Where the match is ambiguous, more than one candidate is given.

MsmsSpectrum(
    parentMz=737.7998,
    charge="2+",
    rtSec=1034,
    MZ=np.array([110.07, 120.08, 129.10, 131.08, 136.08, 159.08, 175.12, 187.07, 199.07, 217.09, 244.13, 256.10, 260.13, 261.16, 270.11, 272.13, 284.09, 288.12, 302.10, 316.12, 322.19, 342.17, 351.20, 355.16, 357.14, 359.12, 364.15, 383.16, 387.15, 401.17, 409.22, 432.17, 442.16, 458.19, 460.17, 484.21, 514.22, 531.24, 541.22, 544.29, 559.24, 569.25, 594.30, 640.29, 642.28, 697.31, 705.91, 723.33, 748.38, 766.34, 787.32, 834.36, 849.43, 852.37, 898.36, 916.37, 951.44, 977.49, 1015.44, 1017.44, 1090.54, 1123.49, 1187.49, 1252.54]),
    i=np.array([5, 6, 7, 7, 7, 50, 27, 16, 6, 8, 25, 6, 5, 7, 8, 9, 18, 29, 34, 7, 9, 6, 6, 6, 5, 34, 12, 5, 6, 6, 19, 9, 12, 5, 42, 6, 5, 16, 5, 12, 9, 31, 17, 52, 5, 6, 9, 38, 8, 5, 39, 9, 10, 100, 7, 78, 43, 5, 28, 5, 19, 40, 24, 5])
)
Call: TGED(cam)VEM(ox)AC(cam)SFR
Est. probability: 90%
Runners-up: n/a
Mods: carbamidomethylation on D4, oxidation on M7 and carbamidomethylation on C9
Formula: C58H91N17O24S2
Matched intensity: 80%
Cleavages seen: 10 of 11
Source protein: V-set and transmembrane domain-containing protein 2-like protein (VSTM2L, Q96N03)
Species: Homo sapiens
Residues whose order the peaks leave open: T1-G2
Annotated peaks: F immonium (120.08), a2 (131.08), b2 (159.08), y1 (175.12), internal-GE (187.07), internal-D(cam)V-CO (244.13), a3 (260.13), b3-H2O (270.11), internal-D(cam)V (272.13), internal-ED(cam)-H2O (284.09), b3 (288.12), internal-ED(cam) (302.10), y2 (322.19), internal-GED(cam) (359.12), internal-ED(cam)V-H2O (383.16), internal-ED(cam)V (401.17), y3 (409.22), a4 (432.17), b4-H2O (442.16), internal-GED(cam)V (458.19), b4 (460.17), a5 (531.24), b5-H2O (541.22), b5 (559.24), y4 (569.25), y5 (640.29), y6-CH4SO (723.33), y6 (787.32), y7-CH4SO (852.37), y7-H2O (898.36), y7 (916.37), y8-CH4SO (951.44), y8 (1015.44), y9-CH4SO (1123.49), y9 (1187.49)

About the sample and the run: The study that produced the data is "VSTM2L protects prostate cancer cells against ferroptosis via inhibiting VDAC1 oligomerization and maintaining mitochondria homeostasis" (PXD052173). Sample species: Homo sapiens. Anti-Flag immunoprecipitation with protein A/G agarose from LNCaP lysates, SDS-PAGE, Coomassie staining, excision of differential bands, in-gel digestion; LC-MS/MS on Q Exactive HF. Experimental condition: strain: LNCaP; material: cells; health: prostate cancer; genotype: overexpression of Flag-VDAC1; treatment: anti-Flag pull-down of VDAC1; extract: anti-Flag immunoprecipitate, gel bands. Peptides were generated by digestion with trypsin. Data were collected with HCD fragmentation on Q Exactive HF.